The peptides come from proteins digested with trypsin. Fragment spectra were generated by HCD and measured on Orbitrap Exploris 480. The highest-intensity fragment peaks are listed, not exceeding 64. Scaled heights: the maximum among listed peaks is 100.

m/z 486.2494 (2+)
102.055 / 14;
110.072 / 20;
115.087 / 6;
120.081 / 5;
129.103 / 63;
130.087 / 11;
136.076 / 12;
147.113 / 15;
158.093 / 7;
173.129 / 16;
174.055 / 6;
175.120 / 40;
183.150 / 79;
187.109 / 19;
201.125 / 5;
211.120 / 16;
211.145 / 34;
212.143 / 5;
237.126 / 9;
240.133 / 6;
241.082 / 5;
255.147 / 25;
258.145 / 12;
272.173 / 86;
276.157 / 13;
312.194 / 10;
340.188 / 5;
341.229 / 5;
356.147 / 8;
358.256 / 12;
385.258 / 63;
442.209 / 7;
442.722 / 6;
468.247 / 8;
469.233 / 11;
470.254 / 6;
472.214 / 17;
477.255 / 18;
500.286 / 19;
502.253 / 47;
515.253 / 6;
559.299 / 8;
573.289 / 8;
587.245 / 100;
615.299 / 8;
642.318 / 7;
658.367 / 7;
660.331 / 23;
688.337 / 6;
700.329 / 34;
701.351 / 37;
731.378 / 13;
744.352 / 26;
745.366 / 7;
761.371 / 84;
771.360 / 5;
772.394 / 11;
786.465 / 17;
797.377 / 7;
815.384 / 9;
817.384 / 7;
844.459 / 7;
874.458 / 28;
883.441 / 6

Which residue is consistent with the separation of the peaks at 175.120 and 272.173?
Gap of 97.053 observed, consistent with residue mass 97.053 for proline (P).

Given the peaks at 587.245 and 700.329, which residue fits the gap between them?
The gap comes to 113.084. The residue that fits is leucine or isoleucine (L/I), residue mass 113.084.

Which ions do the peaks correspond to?
102.06 -> imm E, 158.09 -> y(1)-NH3, 175.12 -> y(1), 211.12 -> b(2)-NH3, 255.15 -> y(2)-NH3, 272.17 -> y(2), 385.26 -> y(3), 472.21 -> b(4), 500.29 -> y(4), 587.25 -> b(5), 700.33 -> b(6), 744.35 -> y(6), 797.38 -> b(7), 883.44 -> y(7)-NH3

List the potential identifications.
AREDDLPR [confident]